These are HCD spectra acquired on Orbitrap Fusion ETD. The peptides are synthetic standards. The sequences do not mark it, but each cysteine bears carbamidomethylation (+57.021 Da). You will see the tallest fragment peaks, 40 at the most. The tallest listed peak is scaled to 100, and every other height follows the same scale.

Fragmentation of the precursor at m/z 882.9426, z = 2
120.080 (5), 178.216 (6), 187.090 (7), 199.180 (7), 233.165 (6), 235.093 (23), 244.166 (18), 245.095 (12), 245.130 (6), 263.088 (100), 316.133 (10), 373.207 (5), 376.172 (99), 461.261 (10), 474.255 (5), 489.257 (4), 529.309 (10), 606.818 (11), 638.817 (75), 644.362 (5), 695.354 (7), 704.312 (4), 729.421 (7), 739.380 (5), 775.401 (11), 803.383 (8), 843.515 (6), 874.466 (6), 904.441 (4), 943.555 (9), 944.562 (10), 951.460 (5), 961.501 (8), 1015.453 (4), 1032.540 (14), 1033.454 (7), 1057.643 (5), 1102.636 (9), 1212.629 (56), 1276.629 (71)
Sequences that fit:
1) MMLIPM[+15.9949]ASVMAVTEPK [firm, 99%]
Monoisotopic mass: 1763.8694 Da
Share of listed intensity explained: 82%
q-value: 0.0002
Observed mass: 1763.871 Da
Fragment matches: a2 at 235.093 | y2 at 244.166 | PM[+15.9949] internal at 245.095 | ML internal at 245.130 | b2 at 263.088 | PM[+15.9949]A internal at 316.133 | y3 at 373.207 | b3 at 376.172 | a4 at 461.261 | y4 at 474.255 | b4 at 489.257 | y12-CH4SO++ at 606.818 | y12++ at 638.817 | y6 at 644.362 | y13++ at 695.354 | y7 at 775.401 | y8 at 874.466 | y9 at 961.501 | y10 at 1032.540 | y12-CH4SO at 1212.629 | y12 at 1276.629